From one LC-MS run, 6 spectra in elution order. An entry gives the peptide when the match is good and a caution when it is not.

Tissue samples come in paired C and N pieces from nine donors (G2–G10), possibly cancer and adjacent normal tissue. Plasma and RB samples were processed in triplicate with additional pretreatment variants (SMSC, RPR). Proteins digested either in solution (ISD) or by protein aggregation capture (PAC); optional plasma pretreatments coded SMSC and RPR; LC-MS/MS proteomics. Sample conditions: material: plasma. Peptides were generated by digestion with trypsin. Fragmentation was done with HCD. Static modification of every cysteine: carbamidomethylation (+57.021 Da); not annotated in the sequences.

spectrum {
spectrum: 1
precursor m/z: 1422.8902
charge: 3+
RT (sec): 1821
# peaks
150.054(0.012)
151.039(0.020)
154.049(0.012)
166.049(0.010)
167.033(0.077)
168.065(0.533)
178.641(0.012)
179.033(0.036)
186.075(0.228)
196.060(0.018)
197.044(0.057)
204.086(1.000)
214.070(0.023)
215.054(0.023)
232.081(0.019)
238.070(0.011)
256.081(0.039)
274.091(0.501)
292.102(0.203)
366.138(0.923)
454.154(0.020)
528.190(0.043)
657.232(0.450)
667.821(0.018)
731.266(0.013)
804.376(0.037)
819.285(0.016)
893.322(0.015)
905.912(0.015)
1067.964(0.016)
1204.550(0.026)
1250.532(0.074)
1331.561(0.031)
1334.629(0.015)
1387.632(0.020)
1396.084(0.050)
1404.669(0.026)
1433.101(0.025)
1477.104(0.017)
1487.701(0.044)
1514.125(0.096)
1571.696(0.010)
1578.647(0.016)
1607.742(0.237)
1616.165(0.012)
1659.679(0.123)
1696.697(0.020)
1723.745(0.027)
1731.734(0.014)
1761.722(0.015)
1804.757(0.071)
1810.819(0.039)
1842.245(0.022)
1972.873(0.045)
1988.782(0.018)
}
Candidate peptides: unassigned

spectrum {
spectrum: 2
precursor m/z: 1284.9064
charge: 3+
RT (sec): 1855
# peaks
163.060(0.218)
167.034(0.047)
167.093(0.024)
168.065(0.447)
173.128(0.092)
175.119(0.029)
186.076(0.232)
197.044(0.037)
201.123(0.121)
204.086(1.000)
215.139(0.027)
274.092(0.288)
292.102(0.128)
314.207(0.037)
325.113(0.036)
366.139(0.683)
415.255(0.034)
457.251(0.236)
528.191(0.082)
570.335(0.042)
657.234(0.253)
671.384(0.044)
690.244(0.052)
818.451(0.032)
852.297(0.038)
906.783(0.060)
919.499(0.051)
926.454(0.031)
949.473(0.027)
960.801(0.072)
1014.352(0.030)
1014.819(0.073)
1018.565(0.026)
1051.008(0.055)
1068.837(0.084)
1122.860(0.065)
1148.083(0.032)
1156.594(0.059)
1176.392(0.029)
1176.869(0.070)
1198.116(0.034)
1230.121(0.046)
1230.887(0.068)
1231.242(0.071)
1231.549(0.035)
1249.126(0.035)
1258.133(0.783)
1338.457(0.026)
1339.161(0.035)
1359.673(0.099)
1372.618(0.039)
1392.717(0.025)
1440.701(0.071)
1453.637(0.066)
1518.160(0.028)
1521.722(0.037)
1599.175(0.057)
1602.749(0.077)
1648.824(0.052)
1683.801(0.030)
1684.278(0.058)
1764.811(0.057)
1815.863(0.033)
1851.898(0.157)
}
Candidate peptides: unassigned

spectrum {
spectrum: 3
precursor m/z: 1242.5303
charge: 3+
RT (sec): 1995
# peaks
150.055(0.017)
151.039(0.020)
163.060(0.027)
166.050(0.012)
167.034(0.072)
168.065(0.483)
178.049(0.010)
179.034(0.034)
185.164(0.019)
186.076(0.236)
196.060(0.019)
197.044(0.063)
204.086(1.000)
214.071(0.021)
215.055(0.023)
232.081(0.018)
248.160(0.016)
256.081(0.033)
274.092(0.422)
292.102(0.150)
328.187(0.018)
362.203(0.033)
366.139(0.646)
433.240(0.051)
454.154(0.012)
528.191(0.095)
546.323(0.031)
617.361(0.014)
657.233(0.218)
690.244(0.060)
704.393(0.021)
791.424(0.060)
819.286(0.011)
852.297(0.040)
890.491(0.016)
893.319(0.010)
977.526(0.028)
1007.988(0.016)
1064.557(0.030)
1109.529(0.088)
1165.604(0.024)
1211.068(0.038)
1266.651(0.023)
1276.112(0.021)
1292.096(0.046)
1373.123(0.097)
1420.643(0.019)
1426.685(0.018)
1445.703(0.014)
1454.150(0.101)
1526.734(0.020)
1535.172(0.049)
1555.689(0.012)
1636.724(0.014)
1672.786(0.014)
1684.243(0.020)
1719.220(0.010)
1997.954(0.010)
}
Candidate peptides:
- VIDFN(HexNAc3Hex5NeuAc1)CTTSSVSSALANTK	0.90
Molecular formula: C149H245N27O80S
Annotation:
m/z 168.065: ox HexNAc-2H2O
m/z 185.164: a2
m/z 186.076: ox HexNAc-H2O
m/z 204.086: ox HexNAc
m/z 248.160: y2
m/z 274.092: ox NeuAc-H2O
m/z 292.102: ox NeuAc
m/z 328.187: b3
m/z 362.203: y3
m/z 366.139: ox HexHexNAc
m/z 433.240: y4
m/z 528.191: ox Hex2HexNAc
m/z 546.323: y5
m/z 617.361: y6
m/z 657.233: ox HexHexNAcNeuAc
m/z 704.393: y7
m/z 791.424: y8
m/z 890.491: y9
m/z 977.526: y10
m/z 1007.988: Y0++
m/z 1064.557: y11
m/z 1109.529: Y1++
m/z 1165.604: y12
m/z 1211.068: Y2++
m/z 1266.651: y13
m/z 1292.096: Y3++
m/z 1373.123: Y4++
m/z 1426.685: y14
m/z 1454.150: Y5++

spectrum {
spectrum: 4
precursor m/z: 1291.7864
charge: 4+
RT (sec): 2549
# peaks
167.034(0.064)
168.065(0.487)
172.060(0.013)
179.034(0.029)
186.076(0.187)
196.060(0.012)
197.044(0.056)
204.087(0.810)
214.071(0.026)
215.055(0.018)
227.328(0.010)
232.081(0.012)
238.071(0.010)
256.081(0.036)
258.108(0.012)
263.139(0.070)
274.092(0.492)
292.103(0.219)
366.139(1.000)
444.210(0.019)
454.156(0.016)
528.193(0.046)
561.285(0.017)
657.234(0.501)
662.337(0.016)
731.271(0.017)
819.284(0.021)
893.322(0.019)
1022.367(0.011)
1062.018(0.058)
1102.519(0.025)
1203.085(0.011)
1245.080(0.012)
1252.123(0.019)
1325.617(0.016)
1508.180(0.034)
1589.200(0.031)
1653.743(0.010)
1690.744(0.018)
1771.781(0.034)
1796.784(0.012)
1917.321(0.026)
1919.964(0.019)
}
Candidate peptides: unknown

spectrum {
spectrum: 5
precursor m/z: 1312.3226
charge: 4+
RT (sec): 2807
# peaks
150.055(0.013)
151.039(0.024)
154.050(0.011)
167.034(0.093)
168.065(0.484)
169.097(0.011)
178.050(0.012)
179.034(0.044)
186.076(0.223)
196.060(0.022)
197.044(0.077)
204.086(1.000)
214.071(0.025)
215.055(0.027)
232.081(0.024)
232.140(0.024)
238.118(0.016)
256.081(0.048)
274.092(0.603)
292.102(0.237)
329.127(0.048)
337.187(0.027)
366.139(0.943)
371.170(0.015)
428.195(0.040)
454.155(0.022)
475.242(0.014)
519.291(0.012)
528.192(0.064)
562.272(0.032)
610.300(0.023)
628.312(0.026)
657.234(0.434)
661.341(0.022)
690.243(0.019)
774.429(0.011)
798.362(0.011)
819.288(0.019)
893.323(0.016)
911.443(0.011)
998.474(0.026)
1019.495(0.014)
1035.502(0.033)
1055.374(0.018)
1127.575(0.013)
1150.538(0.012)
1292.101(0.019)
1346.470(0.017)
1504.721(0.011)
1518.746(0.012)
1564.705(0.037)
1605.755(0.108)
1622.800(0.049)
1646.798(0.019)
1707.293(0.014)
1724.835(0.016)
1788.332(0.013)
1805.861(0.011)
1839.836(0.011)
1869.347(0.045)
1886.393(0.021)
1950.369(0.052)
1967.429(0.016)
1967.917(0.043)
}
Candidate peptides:
- SIPACVPWSPYLFQPNDTCIVSGWGR, glycosylated (about 2239 Da of glycan, composition uncertain)	0.90
Annotation:
m/z 168.065: ox HexNAc-2H2O
m/z 169.097: internal-PA
m/z 186.076: ox HexNAc-H2O
m/z 204.086: ox HexNAc
m/z 232.140: y2
m/z 329.127: internal-PAC
m/z 366.139: ox HexHexNAc
m/z 371.170: internal-PWS
m/z 428.195: internal-PACV
m/z 475.242: y4
m/z 528.192: ox Hex2HexNAc
m/z 562.272: y5
m/z 610.300: b6-H2O
m/z 628.312: b6
m/z 661.341: y6
m/z 774.429: y7
m/z 911.443: b8
m/z 998.474: b9
m/z 1035.502: y9
m/z 1150.538: y10
m/z 1518.746: b13
m/z 1605.755: Y1++
m/z 1646.798: b14
m/z 1707.293: Y2++
m/z 1788.332: Y3++
m/z 1869.347: Y4++
m/z 1950.369: Y5++

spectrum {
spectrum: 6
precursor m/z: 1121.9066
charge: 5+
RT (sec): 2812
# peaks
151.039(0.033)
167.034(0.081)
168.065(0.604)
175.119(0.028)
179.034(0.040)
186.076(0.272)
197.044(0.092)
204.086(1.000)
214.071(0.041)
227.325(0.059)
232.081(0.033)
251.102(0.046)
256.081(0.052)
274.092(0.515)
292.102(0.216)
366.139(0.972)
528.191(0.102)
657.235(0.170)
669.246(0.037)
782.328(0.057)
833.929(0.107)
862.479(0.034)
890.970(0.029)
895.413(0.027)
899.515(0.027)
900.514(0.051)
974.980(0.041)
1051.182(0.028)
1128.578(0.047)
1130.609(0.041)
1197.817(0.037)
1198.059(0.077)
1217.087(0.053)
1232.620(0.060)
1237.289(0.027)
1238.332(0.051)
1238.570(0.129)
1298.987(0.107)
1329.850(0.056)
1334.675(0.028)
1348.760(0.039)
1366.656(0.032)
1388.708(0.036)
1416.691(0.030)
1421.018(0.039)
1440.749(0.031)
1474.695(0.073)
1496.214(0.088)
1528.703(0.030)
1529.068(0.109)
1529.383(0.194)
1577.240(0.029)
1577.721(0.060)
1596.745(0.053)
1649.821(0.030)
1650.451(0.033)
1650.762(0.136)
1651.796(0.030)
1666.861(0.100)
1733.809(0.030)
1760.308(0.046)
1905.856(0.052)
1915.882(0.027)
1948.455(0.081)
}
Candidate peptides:
- ADTHDEILEGLNFN(HexNAc4Hex5NeuAc1)LTEIPEAQIHEGFQELLR	0.90
Molecular formula: C236H370N48O108
Annotation:
m/z 168.065: ox HexNAc-2H2O
m/z 175.119: y1
m/z 186.076: ox HexNAc-H2O
m/z 204.086: ox HexNAc
m/z 274.092: ox NeuAc-H2O
m/z 292.102: ox NeuAc
m/z 366.139: ox HexHexNAc
m/z 528.191: ox Hex2HexNAc
m/z 657.235: ox HexHexNAcNeuAc
m/z 669.246: b6
m/z 782.328: b7
m/z 833.929: y14++
m/z 862.479: y7
m/z 895.413: b8
m/z 1128.578: y9
m/z 1217.087: b22-H2O++
m/z 1298.987: Y1+++
m/z 1334.675: y23++
m/z 1366.656: Y2+++
m/z 1440.749: y12
m/z 1474.695: Y4+++
m/z 1528.703: Y5+++
m/z 1649.821: y14-NH3
m/z 1666.861: y14